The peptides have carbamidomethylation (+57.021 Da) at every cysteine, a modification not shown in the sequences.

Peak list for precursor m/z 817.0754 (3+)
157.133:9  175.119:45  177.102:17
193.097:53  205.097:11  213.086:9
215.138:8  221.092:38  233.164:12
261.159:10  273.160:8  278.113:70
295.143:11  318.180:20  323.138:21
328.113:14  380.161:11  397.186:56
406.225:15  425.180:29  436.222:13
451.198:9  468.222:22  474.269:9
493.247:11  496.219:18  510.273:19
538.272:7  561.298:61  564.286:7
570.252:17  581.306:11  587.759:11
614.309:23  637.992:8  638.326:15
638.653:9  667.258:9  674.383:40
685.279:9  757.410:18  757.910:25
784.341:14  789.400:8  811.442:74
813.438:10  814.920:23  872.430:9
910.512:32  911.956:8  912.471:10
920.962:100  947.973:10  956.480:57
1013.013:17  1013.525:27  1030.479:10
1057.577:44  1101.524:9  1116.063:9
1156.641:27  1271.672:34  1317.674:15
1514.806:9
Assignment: GYGFIAPDDGGKDVFVHISAVER
Estimated confidence: 0.99
PTMs: none; Molecular formula: C111H165N29O34; Calculated monoisotopic mass: 2448.2074 Da; Explained intensity: 74%; Cleavages seen: 17 of 22; Protein's organism: Ruegeria pomeroyi
Peak labels: 175.119 [y1] | 474.269 [y4] | 561.298 [y5] | 674.383 [y6] | 811.442 [y7] | 406.225 [y7 2+] | 910.512 [y8] | 1057.577 [y9] | 1156.641 [y10] | 1271.672 [y11] | 757.410 [y14 2+] | 814.920 [y15 2+] | 872.430 [y16 2+] | 920.962 [y17 2+] | 956.480 [y18 2+] | 1013.013 [y19 2+] | 221.092 [b2] | 278.113 [b3] | 425.180 [b4] | 538.272 [b5] | 911.956 [y17-H2O 2+] | 947.973 [y18-NH3 2+] | 193.097 [a2] | 397.186 [a4] | 510.273 [a5] | 177.102 [internal GF-CO] | 205.097 [internal GF] | 213.086 [internal PD] | 233.164 [internal FI-CO] | 261.159 [internal FI] | 318.180 [internal GFI] | 328.113 [internal PDD] | 570.252 [internal PDDGGK] | 757.910 [y14 2+ 13C]

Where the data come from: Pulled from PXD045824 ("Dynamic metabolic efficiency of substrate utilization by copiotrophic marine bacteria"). Organisms in this study: Alteromonas macleodii and Ruegeria pomeroyi DSS-3. Experimental condition: strain: DSS-3; material: cells; medium: acetate. Peptides were generated by digestion with trypsin. Instrument = Orbitrap Fusion.